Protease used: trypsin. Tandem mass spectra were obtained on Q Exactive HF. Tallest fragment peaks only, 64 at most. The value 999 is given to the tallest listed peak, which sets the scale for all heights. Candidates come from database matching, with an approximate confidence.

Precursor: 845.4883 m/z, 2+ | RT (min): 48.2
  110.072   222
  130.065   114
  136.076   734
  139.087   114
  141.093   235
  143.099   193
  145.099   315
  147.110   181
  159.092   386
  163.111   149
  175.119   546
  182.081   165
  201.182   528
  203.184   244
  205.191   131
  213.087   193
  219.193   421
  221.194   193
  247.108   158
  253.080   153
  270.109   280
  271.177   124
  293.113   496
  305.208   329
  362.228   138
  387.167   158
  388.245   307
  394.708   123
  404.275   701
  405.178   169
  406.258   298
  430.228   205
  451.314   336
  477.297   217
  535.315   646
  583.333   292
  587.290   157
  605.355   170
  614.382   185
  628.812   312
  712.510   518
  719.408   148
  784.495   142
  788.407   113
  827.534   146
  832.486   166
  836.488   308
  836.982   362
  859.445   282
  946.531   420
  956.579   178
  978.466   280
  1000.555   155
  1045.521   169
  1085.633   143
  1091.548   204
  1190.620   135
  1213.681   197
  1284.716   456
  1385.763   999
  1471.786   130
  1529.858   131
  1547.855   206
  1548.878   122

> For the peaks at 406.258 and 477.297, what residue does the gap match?
The two peaks differ by 71.039; this matches alanine (A), residue mass 71.037.

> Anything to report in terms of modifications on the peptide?
Yes. Modification entry: an iTRAQ 8-plex tag on the N-terminus.

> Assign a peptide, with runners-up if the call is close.
1. [iTRAQ8plex]-TAQEEDLVVILR (prob. 99%)

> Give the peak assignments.
y1 at 175.119, y2-NH3 at 271.177, b1 at 406.258, b2 at 477.297, b3 at 605.355, y6 at 712.510, y7 at 827.534, p-H2O++ at 836.488, p-NH3++ at 836.982, y8 at 956.579, b6 at 978.466, b7 at 1091.548, b8 at 1190.620, y10 at 1213.681, y11 at 1284.716

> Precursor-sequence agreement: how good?
Calc. m/z 845.4881, error +0.3 ppm.

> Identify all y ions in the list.
y1, y6, y7, y8, y10 and y11.

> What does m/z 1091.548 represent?
You are looking at b7 at m/z 1091.548, which corresponds to the first 7 residues (TAQEEDL), charge 1+.